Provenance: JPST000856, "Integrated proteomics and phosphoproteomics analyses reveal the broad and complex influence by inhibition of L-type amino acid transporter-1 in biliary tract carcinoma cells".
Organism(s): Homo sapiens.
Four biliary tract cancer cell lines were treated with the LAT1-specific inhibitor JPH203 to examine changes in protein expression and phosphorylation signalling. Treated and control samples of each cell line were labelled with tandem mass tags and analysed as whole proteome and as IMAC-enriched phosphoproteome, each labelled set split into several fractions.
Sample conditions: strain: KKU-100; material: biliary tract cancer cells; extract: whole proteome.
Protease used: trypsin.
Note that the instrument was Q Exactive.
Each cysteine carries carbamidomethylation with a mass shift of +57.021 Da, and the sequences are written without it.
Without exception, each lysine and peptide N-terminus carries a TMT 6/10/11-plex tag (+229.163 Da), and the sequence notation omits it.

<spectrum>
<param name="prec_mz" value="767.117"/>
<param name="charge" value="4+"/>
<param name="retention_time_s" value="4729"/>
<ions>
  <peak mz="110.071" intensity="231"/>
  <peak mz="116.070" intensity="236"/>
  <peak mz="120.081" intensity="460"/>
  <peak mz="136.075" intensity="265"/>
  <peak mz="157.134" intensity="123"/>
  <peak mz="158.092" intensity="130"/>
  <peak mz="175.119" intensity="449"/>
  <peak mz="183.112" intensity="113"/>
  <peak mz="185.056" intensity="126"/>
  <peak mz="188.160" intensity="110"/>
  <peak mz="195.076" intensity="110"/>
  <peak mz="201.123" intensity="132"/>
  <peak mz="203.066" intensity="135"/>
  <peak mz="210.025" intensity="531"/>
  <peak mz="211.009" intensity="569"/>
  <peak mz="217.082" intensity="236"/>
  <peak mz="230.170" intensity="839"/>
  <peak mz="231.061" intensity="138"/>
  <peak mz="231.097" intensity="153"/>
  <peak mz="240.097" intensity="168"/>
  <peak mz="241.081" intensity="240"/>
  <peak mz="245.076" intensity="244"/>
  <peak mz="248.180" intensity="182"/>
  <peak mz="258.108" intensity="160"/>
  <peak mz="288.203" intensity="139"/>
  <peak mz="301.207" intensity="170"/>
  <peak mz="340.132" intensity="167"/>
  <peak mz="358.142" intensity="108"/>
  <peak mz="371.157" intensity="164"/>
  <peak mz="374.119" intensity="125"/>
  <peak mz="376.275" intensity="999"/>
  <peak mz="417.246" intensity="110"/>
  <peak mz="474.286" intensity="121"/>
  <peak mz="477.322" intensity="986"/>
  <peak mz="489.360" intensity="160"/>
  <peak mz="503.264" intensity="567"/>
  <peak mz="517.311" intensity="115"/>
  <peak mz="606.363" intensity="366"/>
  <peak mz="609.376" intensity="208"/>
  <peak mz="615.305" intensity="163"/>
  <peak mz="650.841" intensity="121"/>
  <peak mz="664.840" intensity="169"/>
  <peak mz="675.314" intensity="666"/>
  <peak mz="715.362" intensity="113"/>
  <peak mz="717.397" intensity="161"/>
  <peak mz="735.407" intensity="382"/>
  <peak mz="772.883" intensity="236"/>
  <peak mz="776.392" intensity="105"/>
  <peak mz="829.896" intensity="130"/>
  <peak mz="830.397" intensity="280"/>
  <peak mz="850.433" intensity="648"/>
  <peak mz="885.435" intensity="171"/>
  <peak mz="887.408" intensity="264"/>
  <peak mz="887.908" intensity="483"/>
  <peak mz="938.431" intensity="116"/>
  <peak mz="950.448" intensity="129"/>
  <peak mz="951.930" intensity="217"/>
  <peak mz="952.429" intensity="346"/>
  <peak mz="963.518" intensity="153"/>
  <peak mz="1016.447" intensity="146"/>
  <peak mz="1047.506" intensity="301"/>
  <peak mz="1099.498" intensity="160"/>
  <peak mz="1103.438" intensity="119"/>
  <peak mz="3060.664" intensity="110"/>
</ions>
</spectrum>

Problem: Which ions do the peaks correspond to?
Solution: 376.275 [y1]; 477.322 [y2]; 606.363 [y3]; 735.407 [y4]; 850.433 [y5]; 963.518 [y6]; 301.207 [b1]; 503.264 [b3]; 675.314 [b5]; 615.305 [b10(2+)]; 664.840 [b11(2+)]; 715.362 [b12(2+)]; 829.896 [b14(2+)]; 887.408 [b15(2+)]; 951.930 [b16(2+)]; 1016.447 [b17(2+)]; 717.397 [y4-H2O]; 885.435 [b7-NH3]; 1099.498 [b19-H2O(2+)]; 183.112 [TV-H2O internal]; 185.056 [SN(+0.98)-H2O internal]; 201.123 [TV internal]; 203.066 [SN(+0.98) internal]; 217.082 [DE-CO internal]; 231.061 [DD internal]; 231.097 [ET internal]; 245.076 [DE internal]; 374.119 [DEE internal]; 230.170 [whole tag]; 887.908 [b15(2+) iso1]; 952.429 [b16(2+) iso1]

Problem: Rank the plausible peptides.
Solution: ASN(+0.98)GN(+0.98)ARPETVTNDDEEALDEETK (98%)